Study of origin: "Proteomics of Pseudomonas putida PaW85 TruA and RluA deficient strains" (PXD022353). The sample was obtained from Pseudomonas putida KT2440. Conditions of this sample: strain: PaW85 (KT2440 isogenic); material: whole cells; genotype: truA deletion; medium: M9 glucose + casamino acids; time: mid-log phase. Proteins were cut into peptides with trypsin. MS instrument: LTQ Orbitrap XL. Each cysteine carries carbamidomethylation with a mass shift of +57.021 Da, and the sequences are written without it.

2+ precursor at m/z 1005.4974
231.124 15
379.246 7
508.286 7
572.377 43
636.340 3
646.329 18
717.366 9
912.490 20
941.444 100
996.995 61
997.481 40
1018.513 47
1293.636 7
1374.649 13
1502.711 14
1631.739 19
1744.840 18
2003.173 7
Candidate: KHLEQCQQQLAASNQAR (good, 90%)
Modifications: only the fixed ones; Chemical formula: C81H136N30O28S; Matched intensity: 62%; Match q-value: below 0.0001; Protein's organism: Pseudomonas putida
Annotation: [(646.329, "y_6"), (717.366, "y_7"), (1374.649, "y_12"), (1502.711, "y_13"), (1631.739, "y_14"), (1744.840, "y_15"), (941.444, "y_16^2+"), (379.246, "b_3"), (508.286, "b_4"), (636.340, "b_5"), (1293.636, "b_10"), (996.995, "precursor-17^2+")]